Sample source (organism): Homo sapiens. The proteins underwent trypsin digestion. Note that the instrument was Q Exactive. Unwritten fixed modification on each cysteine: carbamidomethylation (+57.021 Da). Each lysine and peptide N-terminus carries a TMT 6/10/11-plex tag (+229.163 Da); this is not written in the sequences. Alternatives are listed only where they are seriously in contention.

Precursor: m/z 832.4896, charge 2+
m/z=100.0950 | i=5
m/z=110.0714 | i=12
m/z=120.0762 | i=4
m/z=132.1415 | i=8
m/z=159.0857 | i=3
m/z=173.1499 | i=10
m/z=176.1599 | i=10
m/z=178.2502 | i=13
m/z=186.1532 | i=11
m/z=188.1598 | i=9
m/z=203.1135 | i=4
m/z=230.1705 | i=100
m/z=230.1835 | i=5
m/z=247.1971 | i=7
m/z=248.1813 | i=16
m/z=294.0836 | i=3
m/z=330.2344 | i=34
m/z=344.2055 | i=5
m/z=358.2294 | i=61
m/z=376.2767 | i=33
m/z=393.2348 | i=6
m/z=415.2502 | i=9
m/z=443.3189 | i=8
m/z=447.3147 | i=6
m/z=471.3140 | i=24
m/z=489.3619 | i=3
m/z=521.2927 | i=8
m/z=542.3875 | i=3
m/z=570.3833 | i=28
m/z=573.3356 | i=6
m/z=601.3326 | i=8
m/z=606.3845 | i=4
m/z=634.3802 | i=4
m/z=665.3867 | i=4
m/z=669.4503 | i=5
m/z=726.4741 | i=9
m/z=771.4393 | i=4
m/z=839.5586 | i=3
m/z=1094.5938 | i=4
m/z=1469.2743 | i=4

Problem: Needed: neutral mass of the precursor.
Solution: Neutral mass = 2 × (m/z − 1.00728) = 1662.965 Da.

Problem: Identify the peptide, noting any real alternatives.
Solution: QIVVGICSMAK
ID confidence: very high

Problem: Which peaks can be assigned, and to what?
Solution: {"cleaved tag": 230.1705, "a1+": 330.2344, "b1+": 358.2294, "y1+": 376.2767, "a2+": 443.3189, "y2+": 447.3147, "b2+": 471.3140, "a3+": 542.3875, "b3+": 570.3833, "y4+": 665.3867, "b4+": 669.4503, "b5+": 726.4741, "b6+": 839.5586, "y8+": 1094.5938}

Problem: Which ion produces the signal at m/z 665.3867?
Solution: The ion y4+ gives the peak at m/z 665.3867; it corresponds to the last 4 residues (SMAK), charge 1+.

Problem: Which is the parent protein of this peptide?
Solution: Inositol hexakisphosphate and diphosphoinositol-pentakisphosphate kinase 2 (PPIP5K2, O43314), residues 43 to 53.

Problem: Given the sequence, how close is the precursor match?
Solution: With a calculated m/z of 832.4856, the error comes to +4.8 ppm.